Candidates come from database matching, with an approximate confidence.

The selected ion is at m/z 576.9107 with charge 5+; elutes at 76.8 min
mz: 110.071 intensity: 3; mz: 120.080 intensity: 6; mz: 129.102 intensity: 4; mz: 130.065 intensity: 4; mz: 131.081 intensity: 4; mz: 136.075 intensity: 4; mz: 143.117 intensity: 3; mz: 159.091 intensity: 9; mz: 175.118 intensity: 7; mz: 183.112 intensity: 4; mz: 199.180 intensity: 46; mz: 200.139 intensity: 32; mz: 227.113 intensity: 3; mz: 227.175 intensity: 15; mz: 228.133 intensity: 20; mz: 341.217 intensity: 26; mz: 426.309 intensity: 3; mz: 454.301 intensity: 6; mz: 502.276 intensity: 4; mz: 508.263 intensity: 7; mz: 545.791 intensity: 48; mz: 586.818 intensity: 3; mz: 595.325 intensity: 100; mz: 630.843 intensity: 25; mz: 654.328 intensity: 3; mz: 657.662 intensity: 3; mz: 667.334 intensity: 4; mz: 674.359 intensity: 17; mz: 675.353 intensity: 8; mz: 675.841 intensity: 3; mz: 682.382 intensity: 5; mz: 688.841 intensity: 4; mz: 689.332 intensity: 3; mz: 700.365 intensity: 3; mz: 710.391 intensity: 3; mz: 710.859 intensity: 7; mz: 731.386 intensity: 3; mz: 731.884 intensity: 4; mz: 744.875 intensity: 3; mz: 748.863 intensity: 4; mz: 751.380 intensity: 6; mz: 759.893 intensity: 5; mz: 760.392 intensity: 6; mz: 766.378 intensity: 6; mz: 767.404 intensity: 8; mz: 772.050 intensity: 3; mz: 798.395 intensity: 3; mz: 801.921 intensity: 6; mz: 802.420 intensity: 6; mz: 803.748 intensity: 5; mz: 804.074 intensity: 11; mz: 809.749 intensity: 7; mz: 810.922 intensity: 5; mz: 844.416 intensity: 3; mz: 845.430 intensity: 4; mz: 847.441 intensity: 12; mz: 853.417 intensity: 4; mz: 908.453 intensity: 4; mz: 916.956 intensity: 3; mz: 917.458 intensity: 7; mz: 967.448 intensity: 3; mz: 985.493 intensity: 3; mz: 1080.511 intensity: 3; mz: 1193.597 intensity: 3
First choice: IINILTDKHGAWGNSAVSRPLEFWR
Confidence in the match: high
Calculated mass: 2879.5195 Da | Matched intensity: 80% | Protein match: Lipopolysaccharide-responsive and beige-like anchor protein (LRBA, P50851) | Location: 1957-1981 | Taxon: Homo sapiens | Measured neutral mass: 2879.517 Da | Residues whose order the peaks leave open: T6-K8, G10-W12, P20-E22, F23-W24
Peak labels: 110.071 = Imm-H | 120.080 = Imm-F | 159.091 = Imm-W | 175.118 = y(1) | 199.180 = a(2) | 200.139 = int. IN-CO | 227.175 = b(2) | 228.133 = int. IN | 341.217 = b(3) | 426.309 = a(4) | 454.301 = b(4) | 502.276 = y(7)++ | 508.263 = y(3) | 545.791 = y(8)++ | 586.818 = y(9)-NH3++ | 595.325 = y(9)++ | 630.843 = y(10)++ | 674.359 = y(11)++ | 710.391 = b(13)++ | 731.386 = y(12)++ | 731.884 = y(12)++ isotope | 751.380 = y(13)-NH3++ | 759.893 = y(13)++ | 760.392 = y(13)++ isotope | 767.404 = b(14)++ | 772.050 = y(20)+++ | 801.921 = b(15)-H2O++ | 802.420 = b(15)-NH3++ | 809.749 = y(21)+++ | 810.922 = b(15)++ | 844.416 = y(14)-NH3++ | 847.441 = y(6) | 908.453 = y(16)-NH3++ | 916.956 = y(16)++ | 917.458 = y(16)++ isotope | 985.493 = y(17)++

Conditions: The sample under study is from Homo sapiens. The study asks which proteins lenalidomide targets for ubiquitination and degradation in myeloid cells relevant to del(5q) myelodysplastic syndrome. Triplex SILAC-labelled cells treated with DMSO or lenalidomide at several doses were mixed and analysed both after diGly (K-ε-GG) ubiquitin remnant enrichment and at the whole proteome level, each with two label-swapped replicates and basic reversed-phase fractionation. Sample conditions: extract: whole proteome; method: triplex SILAC (light/medium/heavy), basic reversed-phase fractionation, Q Exactive; silac mix: light lenalidomide 1 uM, medium lenalidomide 10 uM, heavy DMSO; fraction: 13. The peptides come from proteins digested with trypsin. Fragmentation technique: HCD.